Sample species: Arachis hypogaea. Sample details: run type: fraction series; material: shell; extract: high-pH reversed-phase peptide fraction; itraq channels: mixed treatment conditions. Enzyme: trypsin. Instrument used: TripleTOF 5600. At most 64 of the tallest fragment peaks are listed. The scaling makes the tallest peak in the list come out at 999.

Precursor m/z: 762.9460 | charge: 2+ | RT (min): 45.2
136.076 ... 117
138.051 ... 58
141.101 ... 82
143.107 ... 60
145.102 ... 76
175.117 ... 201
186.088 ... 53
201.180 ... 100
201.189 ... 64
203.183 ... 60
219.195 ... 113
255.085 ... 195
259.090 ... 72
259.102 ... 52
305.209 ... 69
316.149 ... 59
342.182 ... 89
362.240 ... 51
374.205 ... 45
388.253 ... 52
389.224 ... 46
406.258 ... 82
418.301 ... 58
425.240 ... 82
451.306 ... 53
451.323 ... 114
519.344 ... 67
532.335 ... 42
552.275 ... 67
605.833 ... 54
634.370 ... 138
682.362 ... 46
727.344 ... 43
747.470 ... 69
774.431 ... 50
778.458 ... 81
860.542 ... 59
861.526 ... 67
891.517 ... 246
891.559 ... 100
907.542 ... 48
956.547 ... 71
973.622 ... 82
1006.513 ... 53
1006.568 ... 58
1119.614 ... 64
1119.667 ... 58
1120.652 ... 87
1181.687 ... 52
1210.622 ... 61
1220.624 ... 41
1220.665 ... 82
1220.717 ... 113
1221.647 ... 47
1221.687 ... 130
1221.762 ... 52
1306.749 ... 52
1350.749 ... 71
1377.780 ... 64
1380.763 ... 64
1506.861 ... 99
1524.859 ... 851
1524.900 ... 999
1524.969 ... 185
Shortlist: {"[iTRAQ8plex]-TIDILLYVDR": "99%"}
PTMs: an iTRAQ 8-plex tag on the N-terminus
Elemental formula: C63[13C]7H117N16[15N]O20
Error: -6.0 ppm
Measured neutral mass: 1523.877 Da
Order not shown by the fragments: Y7-D9
Interpreted peaks: 1524.900 [precursor], 891.517 [y7], 175.117 [y1], 634.370 [b3], 136.076 [imm. Y], 406.258 [b1], 973.622 [b6], 778.458 [y6], 747.470 [b4], 552.275 [y4], 519.344 [b2], 860.542 [b5], 1006.568 [y8]